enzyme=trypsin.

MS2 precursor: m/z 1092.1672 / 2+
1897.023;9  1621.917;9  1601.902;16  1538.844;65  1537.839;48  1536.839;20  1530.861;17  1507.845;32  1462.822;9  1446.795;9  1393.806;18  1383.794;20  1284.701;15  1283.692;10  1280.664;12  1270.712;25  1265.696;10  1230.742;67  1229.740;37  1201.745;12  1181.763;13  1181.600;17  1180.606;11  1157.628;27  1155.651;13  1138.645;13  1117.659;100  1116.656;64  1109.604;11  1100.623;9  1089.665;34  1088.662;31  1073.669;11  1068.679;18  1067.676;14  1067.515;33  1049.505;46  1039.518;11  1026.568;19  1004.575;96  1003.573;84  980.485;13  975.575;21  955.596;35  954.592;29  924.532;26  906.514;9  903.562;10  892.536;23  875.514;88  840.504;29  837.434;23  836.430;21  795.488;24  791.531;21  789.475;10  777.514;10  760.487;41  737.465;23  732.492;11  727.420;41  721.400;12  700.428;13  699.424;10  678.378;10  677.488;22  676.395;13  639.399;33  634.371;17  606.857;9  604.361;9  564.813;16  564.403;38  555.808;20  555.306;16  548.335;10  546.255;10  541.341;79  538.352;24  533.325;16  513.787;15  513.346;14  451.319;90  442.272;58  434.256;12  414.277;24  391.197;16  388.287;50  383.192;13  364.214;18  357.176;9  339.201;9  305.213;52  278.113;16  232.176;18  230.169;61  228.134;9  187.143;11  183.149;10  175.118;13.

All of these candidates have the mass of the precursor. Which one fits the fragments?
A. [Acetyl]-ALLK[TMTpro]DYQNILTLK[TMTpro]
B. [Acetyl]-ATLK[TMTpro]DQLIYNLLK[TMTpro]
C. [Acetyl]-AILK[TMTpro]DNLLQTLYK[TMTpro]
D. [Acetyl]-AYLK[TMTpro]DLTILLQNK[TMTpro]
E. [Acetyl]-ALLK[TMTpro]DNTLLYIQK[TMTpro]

Answer: B, [Acetyl]-ATLK[TMTpro]DQLIYNLLK[TMTpro].

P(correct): 99%
What each peak is:
mz,ion
451.319,y1+
564.403,y2+
677.488,y3+
791.531,y4+
954.592,y5+
1067.676,y6+
760.487,b4+
875.514,b5+
1003.573,b6+
1116.656,b7+
1229.740,b8+
606.857,b8-NH3++
732.492,a4+
975.575,a6+
1088.662,a7+
1201.745,a8+
357.176,internal DQL
391.197,internal IYN
676.395,internal K[TMTpro]DQ
789.475,internal LK[TMTpro]DQ
305.213,cleaved tag
955.596,y5+ isotope
1004.575,b6+ isotope
1068.679,y6+ isotope
1089.665,a7+ isotope
Likely interfering peptide: [TMTpro]-EVTSDSGSIVVSGLTPGVEYVYTIQVLR, charge 3, m/z 1091.59; its peaks: y1+ 175.118, b2+ 533.325, b3+ 634.371, b4+ 721.400, b5+ 836.430, b7+ 980.485, b8+ 1067.515, b9+ 1180.606, y10+ 1283.692, y13+ 1536.839